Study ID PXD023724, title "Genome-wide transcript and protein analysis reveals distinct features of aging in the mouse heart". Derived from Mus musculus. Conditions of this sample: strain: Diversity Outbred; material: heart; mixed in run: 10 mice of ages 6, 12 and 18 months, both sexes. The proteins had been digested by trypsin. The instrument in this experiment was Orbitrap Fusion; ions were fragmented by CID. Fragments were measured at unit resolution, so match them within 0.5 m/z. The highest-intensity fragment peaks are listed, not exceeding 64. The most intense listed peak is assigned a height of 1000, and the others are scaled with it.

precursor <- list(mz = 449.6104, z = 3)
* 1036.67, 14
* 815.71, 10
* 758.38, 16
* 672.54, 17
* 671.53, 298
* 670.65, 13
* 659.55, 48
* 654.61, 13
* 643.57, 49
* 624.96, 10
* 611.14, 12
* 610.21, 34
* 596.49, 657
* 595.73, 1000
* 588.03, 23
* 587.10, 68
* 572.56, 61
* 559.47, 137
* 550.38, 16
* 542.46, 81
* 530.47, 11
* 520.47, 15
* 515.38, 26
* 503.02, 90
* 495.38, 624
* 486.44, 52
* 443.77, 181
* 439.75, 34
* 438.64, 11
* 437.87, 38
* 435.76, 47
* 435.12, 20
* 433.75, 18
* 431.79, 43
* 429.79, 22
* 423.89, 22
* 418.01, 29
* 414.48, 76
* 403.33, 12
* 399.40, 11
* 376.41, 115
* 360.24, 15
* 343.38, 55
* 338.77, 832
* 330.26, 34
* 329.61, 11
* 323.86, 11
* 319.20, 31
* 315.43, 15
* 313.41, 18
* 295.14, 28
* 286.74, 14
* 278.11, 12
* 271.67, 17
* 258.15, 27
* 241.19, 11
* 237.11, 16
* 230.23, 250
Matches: {"[TMT6plex]-LAQESGRK[TMT6plex]": "very high"}
PTMs: a TMT 6/10/11-plex tag on the N-terminus and a TMT 6/10/11-plex tag on K8
Bonds covered: 5 of 7
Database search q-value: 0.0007
Protein match: Isocitrate dehydrogenase [NAD] subunit gamma 1, mitochondrial (Idh3g, P70404)
Position in protein: 207-214
Observed mass: 1345.809 Da
Peak labels: {"338.77": "y4 2+", "343.38": "b1", "376.41": "y1", "414.48": "b2", "443.77": "parent-H2O 3+", "486.44": "b7 2+", "503.02": "y7 2+", "515.38": "y2-NH3", "542.46": "b3", "572.56": "y3-NH3", "659.55": "y4-NH3", "671.53": "b4", "672.54": "b4 13C"}